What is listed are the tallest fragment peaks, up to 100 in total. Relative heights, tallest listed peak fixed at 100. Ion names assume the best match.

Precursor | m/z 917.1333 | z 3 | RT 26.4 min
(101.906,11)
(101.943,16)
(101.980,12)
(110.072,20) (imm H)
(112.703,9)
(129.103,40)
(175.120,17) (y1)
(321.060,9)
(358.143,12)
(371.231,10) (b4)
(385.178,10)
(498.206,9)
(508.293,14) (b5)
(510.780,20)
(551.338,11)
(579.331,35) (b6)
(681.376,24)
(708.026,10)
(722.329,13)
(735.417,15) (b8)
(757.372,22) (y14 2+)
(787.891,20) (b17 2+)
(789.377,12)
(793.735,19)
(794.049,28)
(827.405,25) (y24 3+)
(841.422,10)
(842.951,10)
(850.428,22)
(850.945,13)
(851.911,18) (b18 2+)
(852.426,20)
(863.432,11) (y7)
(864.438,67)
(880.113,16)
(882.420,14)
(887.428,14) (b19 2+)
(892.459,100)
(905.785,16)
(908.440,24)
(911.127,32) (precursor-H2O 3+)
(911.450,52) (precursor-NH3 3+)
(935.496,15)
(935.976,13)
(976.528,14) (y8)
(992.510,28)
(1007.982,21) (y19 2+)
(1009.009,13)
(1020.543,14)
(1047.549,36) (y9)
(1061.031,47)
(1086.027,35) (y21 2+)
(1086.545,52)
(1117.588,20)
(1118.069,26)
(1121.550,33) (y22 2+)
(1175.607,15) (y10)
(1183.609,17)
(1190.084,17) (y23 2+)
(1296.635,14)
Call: IGVTHAGVTVGEDGGSHQAIEDISLMR
Confidence: 0.90
Modifications: none
Elemental formula: C115H189N35O41S
Calculated monoisotopic mass: 2748.3501 Da
Source protein: 1-deoxy-D-xylulose-5-phosphate synthase (DEACI_0480, A0A8S0X1R0)
Location: 105-131
Measured neutral mass: 2748.378 Da

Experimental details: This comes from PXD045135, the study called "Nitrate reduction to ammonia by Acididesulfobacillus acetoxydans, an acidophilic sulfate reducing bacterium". The sample derives from Acididesulfobacillus acetoxydans. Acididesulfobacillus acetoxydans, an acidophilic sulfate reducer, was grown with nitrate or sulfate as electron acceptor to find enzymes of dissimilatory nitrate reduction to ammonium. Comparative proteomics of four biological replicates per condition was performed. Conditions of this sample: strain: DSM 29876; material: cells; medium: anoxic basal medium with glycerol and yeast extract; time: mid-exponential phase; treatment: nitrate as electron acceptor (20 mM nitrate). Proteolytic enzyme: trypsin. MS/MS on Orbitrap Exploris 480, fragmentation by HCD.